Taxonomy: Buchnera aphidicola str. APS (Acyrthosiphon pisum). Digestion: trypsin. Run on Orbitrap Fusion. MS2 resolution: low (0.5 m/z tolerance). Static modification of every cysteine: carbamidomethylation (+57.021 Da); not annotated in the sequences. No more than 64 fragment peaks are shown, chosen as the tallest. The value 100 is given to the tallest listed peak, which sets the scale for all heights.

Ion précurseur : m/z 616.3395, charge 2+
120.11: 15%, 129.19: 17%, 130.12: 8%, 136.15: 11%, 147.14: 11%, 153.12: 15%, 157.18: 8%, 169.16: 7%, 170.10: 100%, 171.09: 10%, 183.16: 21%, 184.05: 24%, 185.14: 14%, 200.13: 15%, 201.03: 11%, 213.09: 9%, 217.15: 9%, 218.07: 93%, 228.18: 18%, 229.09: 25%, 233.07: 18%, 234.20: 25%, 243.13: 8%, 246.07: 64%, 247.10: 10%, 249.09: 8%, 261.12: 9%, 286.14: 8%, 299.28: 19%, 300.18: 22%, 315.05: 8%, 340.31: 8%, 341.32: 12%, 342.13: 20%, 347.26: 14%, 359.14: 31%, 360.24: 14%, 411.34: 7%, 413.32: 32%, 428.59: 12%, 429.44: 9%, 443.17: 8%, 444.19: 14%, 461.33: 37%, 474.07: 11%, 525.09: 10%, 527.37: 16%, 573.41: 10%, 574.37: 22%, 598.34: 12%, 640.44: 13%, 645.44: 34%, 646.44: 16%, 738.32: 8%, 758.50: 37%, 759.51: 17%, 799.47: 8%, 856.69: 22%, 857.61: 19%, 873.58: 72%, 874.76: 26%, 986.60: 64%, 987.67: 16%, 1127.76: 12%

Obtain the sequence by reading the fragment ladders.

The precursor's neutral mass is 1230.664 Da, given m/z 616.3395 and charge 2+.

Series: y; read from: C-terminus; start: water plus a proton (19.018):
y1 147.14: +128.12 = K/Q
y2 234.20: +87.06 = S
y3 347.26: +113.06 = L/I
y4 461.33: +114.07 = N
y5 574.37: +113.04 = L/I
y6 645.44: +71.07 = A
y7 758.50: +113.06 = L/I
y8 873.58: +115.08 = D
y9 986.60: +113.02 = L/I
Subtracting the last y ion from MH+: 245.07 = perhaps M + N (order unknown)

Start at 1.007 (a proton) and follow the b series from the N-terminus:
b2 246.07: +245.06 = perhaps M + N (order unknown)
b3 359.14: +113.07 = L/I
b4 474.07: +114.93 = D

From these steps alone: (245.06 Da)LDLALNLS(K/Q). L = Leu or Ile.

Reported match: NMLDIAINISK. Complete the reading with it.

245.06 Da is NM, whose residues add up to 245.083.
Calculated mass 1230.664 Da; observed 1230.664 Da.

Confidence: 99%
Peak assignments: 147.14 [y1+] | 234.20 [y2+] | 347.26 [y3+] | 461.33 [y4+] | 574.37 [y5+] | 645.44 [y6+] | 758.50 [y7+] | 873.58 [y8+] | 986.60 [y9+] | 246.07 [b2+] | 359.14 [b3+] | 474.07 [b4+] | 129.19 [y1-H2O+] | 217.15 [y2-NH3+] | 228.18 [b2-H2O+] | 229.09 [b2-NH3+] | 342.13 [b3-NH3+] | 218.07 [a2+] | 646.44 [y6+ isotope] | 759.51 [y7+ isotope] | 874.76 [y8+ isotope] | 987.67 [y9+ isotope]